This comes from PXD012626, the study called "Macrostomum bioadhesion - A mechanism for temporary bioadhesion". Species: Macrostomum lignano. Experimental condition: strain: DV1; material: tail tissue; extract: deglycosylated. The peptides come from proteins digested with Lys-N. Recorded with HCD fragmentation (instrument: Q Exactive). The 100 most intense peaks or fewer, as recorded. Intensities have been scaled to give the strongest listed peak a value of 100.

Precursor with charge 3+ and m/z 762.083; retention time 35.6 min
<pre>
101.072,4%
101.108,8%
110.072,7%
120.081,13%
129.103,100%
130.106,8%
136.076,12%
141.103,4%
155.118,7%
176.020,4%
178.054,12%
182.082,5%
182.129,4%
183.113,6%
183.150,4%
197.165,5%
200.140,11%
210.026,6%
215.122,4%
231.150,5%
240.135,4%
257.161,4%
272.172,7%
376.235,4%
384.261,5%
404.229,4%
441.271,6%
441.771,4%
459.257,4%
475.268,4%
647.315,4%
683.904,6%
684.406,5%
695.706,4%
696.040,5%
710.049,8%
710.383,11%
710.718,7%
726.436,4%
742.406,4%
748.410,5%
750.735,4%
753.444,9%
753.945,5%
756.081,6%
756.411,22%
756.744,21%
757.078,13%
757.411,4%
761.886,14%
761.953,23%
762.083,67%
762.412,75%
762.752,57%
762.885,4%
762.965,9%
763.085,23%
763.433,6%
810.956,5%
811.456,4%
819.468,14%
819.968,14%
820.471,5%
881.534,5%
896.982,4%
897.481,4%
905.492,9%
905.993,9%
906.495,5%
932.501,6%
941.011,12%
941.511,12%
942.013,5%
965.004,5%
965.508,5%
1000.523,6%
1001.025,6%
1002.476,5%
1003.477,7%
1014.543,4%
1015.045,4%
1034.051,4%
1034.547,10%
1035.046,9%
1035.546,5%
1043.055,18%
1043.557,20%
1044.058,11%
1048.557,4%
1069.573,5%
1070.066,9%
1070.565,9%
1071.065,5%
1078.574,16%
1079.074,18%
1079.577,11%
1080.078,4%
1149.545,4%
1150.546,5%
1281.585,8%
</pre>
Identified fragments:
272.172: y2+ +PR
881.534: y8+
441.271: y8++
726.436: y13++
819.468: y15++ +DA
905.492: y17++ +GD
941.011: y18++ +A
1014.543: y19++ +F
1043.055: y20++ +G
695.706: y20+++
1078.574: y21++ +A
200.140: b2+ +KA
257.161: b3+ +G
404.229: b4+ +F
475.268: b5+ +A
647.315: b7+ +GD
753.444: y14-NH3++
810.956: y15-NH3++
896.982: y17-NH3++
932.501: y18-NH3++
1034.051: y20-H2O++
1034.547: y20-NH3++
1069.573: y21-H2O++
1070.066: y21-NH3++
182.129: b2-H2O+
183.113: b2-NH3+
240.135: b3-NH3+
101.108: a1+
376.235: a4+
756.081: prec-H2O+++
756.411: prec-NH3+++
762.083: prec+++
120.081: imm. F
441.771: y8++ M+1
696.040: y20+++ M+1
753.945: y14-NH3++ M+1
756.744: prec-NH3+++ M+1
757.078: prec-NH3+++ M+2
757.411: prec-NH3+++ M+3
762.412: prec+++ M+1
762.752: prec+++ M+2
763.085: prec+++ M+3
811.456: y15-NH3++ M+1
819.968: y15++ M+1
820.471: y15++ M+2
897.481: y17-NH3++ M+1
905.993: y17++ M+1
906.495: y17++ M+2
941.511: y18++ M+1
942.013: y18++ M+2
1015.045: y19++ M+1
1035.046: y20-NH3++ M+1
1035.546: y20-NH3++ M+2
1043.557: y20++ M+1
1044.058: y20++ M+2
1070.565: y21-NH3++ M+1
1071.065: y21-NH3++ M+2
1079.074: y21++ M+1
1079.577: y21++ M+2
1080.078: y21++ M+3
Proposed peptide: KAGFAGDDAPRAVFPSIVGRPR (0.99)
Calculated mass: 2283.2236 Da; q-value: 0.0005; Peptide ends: one end was not made by the enzyme; Order not shown by the fragments: G6-D7, D8-A9, P10-F14, P15-R20, P21-R22